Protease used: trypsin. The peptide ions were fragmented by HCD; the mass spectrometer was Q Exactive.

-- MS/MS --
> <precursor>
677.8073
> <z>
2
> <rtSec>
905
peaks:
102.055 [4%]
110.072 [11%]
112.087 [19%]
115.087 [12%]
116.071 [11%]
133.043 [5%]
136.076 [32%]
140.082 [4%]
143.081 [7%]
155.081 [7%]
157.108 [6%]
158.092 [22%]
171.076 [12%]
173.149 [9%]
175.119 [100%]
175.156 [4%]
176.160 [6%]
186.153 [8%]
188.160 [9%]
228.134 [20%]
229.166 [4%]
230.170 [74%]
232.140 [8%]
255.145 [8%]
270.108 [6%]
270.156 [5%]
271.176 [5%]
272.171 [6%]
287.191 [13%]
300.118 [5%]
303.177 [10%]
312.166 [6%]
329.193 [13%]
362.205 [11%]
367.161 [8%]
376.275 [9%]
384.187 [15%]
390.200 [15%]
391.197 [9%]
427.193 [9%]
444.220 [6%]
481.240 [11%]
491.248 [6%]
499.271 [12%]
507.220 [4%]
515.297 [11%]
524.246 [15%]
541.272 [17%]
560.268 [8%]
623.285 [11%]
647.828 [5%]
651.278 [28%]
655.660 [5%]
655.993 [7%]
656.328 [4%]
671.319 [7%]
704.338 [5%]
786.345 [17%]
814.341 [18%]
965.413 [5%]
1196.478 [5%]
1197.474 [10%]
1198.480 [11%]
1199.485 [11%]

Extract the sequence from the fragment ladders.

Precursor m/z 677.8073, charge 2+, neutral mass 1353.600 Da.

In the y series, reading runs from the C-terminus and begins at water plus a proton (19.018):
y1 175.119: +156.101 = R
y ion 444.220: +269.101 = unidentified residues
y ion 541.272: +97.052 = P
y ion 704.338: +163.066 = Y
y ion 965.413: +261.075 = a gap (could be C(+57.02) + T, or M(+15.99) + N, in either order)
Last y ion to whole peptide (MH+): 389.19 = C(+57.02) with the terminal +229.16

b series, N-terminal end first, starting from the mass of a proton (1.007):
b1 390.200: +389.193 = C(+57.02) with the terminal +229.16
b2 491.248: +101.048 = T
b3 651.278: +160.030 = C(+57.02)
b4 814.341: +163.063 = Y

What the steps support is [+229.1629]-C[+57.0215]TC[+57.0215]YP[gap 269.101]R; they leave the rest open.

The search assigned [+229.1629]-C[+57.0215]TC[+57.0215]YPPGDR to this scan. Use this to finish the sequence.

269.101 Da is PGD, whose residues add up to 269.101.
Peptide mass: 1353.601 Da (calculated).

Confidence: secure, 99%
Peak identities: 112.087 (immonium R-NH3) | 133.043 (immonium C(cam)) | 136.076 (immonium Y) | 157.108 (y1-H2O) | 158.092 (y1-NH3) | 175.119 (y1) | 230.170 (tag ion) | 270.108 (internal PGD) | 362.205 (a1) | 367.161 (internal PPGD) | 390.200 (b1) | 427.193 (y4-NH3) | 444.220 (y4) | 491.248 (b2) | 524.246 (y5-NH3) | 541.272 (y5) | 623.285 (a3) | 651.278 (b3) | 704.338 (y6) | 786.345 (a4) | 814.341 (b4) | 965.413 (y8)